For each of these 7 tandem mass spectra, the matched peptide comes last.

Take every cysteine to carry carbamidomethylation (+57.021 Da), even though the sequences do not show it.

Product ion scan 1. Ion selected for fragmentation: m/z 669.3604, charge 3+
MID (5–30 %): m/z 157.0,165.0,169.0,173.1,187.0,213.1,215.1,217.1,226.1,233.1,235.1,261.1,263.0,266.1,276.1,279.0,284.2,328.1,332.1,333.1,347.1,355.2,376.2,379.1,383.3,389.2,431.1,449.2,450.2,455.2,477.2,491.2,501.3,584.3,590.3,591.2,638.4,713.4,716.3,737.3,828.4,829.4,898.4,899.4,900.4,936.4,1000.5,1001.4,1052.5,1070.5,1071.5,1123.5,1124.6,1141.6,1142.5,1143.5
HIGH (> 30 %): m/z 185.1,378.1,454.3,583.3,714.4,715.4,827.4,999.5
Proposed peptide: VDYVLFQAATAIMEAVVR(+10)
Assignment confidence: confident
Also possible: none in contention
Calculated mass: 2005.0582 Da | Error: +0.6 ppm | Taxon: Homo sapiens | Order not fixed by the main ion series: V1-D2
Peak identities:
ion	m/z
y1	185.1
a2	187.0
b2	215.1
y2-H2O	266.1
y2	284.2
b3	378.1
b3 M+1	379.1
y3	383.3
a4	449.2
y4	454.3
y4 M+1	455.2
b4	477.2
y9-H2O 2+	491.2
y5	583.3
y5 M+1	584.3
b5	590.3
b5 M+1	591.2
y6	714.4
y6 M+1	715.4
b6	737.3
y7	827.4
y7 M+1	828.4
y8	898.4
y8 M+1	899.4
b8	936.4
y9	999.5
y9 M+1	1000.5
y10-H2O	1052.5
y10	1070.5
y10 M+1	1071.5
y11-H2O	1123.5
y11-H2O M+1	1124.6
y11	1141.6
y11 M+1	1142.5

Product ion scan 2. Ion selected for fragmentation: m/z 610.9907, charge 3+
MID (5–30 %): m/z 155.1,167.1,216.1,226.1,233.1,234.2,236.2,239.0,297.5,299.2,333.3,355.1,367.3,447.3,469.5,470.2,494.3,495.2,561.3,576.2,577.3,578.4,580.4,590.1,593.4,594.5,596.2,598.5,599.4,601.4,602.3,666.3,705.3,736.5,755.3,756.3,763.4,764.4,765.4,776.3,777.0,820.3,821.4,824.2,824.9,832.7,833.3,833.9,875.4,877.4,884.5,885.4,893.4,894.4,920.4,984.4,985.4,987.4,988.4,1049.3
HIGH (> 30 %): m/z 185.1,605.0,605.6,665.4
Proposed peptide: R(+10)LSQIGVENTEENR(+10)R(+10)
Assignment confidence: confident
Also possible: none in contention
Calculated mass: 1829.9486 Da | Error: +0.9 ppm | Taxon: Homo sapiens | Order not fixed by the main ion series: R1-L2, S3-Q4, I5-G6, N9-E12, N13-R14
Peak identities:
ion	m/z
y1-H2O	167.1
y1	185.1
y3 2+	233.1
b6 2+	333.3
b8 2+	447.3
y7 2+	470.2
b4	495.2
y4-NH3	577.3
a5	580.4
parent-H2O 3+	605.0
b6	665.4
b6 M+1	666.3
y5-H2O	705.3
b7	764.4
b7 M+1	765.4
y13 2+	776.3
b8	893.4
b8 M+1	894.4

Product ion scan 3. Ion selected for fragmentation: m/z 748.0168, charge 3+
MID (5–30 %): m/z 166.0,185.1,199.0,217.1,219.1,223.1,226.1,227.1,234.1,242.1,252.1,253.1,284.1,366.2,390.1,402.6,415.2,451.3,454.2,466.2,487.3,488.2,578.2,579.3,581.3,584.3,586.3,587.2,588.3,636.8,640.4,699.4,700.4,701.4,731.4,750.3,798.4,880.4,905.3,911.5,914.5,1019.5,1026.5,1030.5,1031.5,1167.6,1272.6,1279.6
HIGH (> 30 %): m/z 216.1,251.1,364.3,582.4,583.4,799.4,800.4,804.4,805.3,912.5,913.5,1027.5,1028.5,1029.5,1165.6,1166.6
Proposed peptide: LHISPSNMTNQNTPEYMEK(+8)
Assignment confidence: confident
Also possible: none in contention
Calculated mass: 2241.0286 Da | Error: +0.0 ppm | Taxon: Homo sapiens | Order not fixed by the main ion series: L1-H2, P5-M8, T9-Q11, P14-E15, E18-K19
Peak identities:
ion	m/z
a2	223.1
b4 2+	226.1
b2	251.1
y2	284.1
b3	364.3
y3	415.2
b4	451.3
y4	578.2
b7-H2O	731.4
y6	804.4
y6 M+1	805.3
b8	880.4
y7	905.3
y8	1019.5

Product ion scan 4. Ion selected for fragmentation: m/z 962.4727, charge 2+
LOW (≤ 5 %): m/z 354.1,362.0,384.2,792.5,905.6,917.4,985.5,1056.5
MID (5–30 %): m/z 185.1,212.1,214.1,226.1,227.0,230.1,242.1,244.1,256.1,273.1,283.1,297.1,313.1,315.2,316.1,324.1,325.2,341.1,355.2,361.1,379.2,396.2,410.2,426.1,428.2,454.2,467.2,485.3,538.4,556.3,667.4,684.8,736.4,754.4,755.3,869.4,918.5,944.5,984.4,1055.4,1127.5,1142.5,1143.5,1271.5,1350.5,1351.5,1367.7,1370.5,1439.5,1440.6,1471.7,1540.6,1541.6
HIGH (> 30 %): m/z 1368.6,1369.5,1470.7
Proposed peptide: AALQTAPESADDSPSQLSK(+8)
Assignment confidence: confident
Also possible: none in contention
Calculated mass: 1922.9313 Da | Error: -0.2 ppm | Taxon: Homo sapiens | Order not fixed by the main ion series: A1-L3, S9-A10, P14-Q16, S18-K19
Peak identities:
ion	m/z
y2	242.1
b3	256.1
y3	355.2
b4	384.2
b5-H2O	467.2
b5	485.3
b6	556.3
y6	667.4
y13 2+	684.8
y7-H2O	736.4
y7	754.4
y7 M+1	755.3
y8 or b9	869.4
y9	984.4
y9 M+1	985.5
y11	1142.5
y11 M+1	1143.5
y12	1271.5
y13-H2O	1350.5
y13-NH3	1351.5
y13	1368.6
y13 M+1	1369.5
y14	1439.5
y14 M+1	1440.6
y15	1540.6
y15 M+1	1541.6

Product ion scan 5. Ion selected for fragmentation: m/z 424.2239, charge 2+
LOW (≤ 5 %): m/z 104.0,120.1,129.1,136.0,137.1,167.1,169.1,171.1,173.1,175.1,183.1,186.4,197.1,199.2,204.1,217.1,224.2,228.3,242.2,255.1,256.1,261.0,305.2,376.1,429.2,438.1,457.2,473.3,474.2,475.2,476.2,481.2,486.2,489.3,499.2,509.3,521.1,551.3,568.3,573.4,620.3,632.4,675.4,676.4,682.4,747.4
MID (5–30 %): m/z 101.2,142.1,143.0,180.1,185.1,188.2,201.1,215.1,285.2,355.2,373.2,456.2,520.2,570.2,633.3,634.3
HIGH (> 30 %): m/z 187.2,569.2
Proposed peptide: TILM(ox)MGR(+10)
Assignment confidence: confident
Also possible: none in contention
Calculated mass: 846.4331 Da | Error: +0.2 ppm | Taxon: Homo sapiens | Order not fixed by the main ion series: T1-I2
Peak identities:
ion	m/z
immonium M	104.0
y1-H2O	167.1
y1	185.1
a2	187.2
b2-H2O	197.1
b2	215.1
y2-H2O	224.2
y2	242.2
y3-H2O	355.2
y3	373.2
b4	475.2
y4	520.2
y4 M+1	521.1
y5	633.3
y5 M+1	634.3

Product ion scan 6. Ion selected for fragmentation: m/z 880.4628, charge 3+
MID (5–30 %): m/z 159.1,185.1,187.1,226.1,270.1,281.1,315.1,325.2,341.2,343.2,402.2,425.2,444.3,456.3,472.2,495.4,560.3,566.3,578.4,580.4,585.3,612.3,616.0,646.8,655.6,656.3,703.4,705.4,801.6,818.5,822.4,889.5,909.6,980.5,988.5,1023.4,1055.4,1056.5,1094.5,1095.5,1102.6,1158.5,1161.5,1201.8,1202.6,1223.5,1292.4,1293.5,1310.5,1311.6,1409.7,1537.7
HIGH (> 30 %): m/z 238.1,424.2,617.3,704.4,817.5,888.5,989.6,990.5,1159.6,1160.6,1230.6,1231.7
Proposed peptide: TK(+8)PQDMISAGGESVAGITAISGK(+8)PGDK(+8)
Assignment confidence: confident
Also possible: none in contention
Calculated mass: 2638.3698 Da | Error: -1.2 ppm | Taxon: Homo sapiens | Order not fixed by the main ion series: T1-K2, P3-D5, M6-I7, S8-A9, P24-G25, D26-K27
Peak identities:
ion	m/z
b2	238.1
y2	270.1
y4	424.2
y4 M+1	425.2
y10 2+	495.4
y5	560.3
b5	578.4
y12 2+	580.4
b12 2+	612.3
y13 2+	616.0
y6	617.3
b13-H2O 2+	646.8
b13 2+ or y14-H2O 2+	656.3
y7	704.4
y8	817.5
y8 M+1	818.5
b7	822.4
y9	888.5
y9 M+1	889.5
y20 2+ or b8	909.6
b9	980.5
y10	989.6
y10 M+1	990.5
b11	1094.5
b11 M+1	1095.5
y11	1102.6
y12	1159.6
y12 M+1	1160.6
y25 2+	1201.8
b12	1223.5
y13	1230.6
y13 M+1	1231.7
b13	1310.5
b13 M+1	1311.6
b14	1409.7
b16	1537.7

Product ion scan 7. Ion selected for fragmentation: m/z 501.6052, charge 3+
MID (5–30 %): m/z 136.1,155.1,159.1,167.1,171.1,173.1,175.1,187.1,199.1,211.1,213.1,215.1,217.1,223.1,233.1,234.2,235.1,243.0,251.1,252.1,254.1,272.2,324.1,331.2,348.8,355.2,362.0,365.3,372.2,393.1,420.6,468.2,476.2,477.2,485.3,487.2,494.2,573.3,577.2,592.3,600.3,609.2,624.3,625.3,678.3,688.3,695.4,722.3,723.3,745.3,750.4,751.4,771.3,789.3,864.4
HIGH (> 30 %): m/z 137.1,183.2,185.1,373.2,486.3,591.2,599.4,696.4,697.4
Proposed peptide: EMK(+8)PDPTPLLTSR(+10)
Assignment confidence: confident
Also possible: none in contention
Calculated mass: 1501.7929 Da | Error: +0.6 ppm | Taxon: Homo sapiens | Order not fixed by the main ion series: E1-K3, P6-T7
Peak identities:
ion	m/z
y2 2+	137.1
y1-H2O	167.1
y1	185.1
y3 2+	187.1
b3 2+	199.1
a2	233.1
b2-H2O	243.0
y2-H2O	254.1
y2	272.2
y6 2+	348.8
y3-H2O	355.2
y3	373.2
y4-H2O	468.2
b4-H2O	476.2
y4	486.3
y4 M+1	487.2
b4	494.2
b5-H2O	591.2
y5	599.4
y5 M+1	600.3
b5	609.2
b6-H2O	688.3
y6	696.4
y6 M+1	697.4
b7-H2O	789.3

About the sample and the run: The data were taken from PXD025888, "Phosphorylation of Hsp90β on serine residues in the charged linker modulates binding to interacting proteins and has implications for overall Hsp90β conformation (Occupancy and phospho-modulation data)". Origin (species): Homo sapiens. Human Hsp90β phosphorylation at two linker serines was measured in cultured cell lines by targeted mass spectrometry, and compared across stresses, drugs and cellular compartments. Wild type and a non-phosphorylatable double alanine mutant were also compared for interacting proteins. Mass spectrometer used: Orbitrap Fusion. MS2 resolution: low (0.5 m/z tolerance).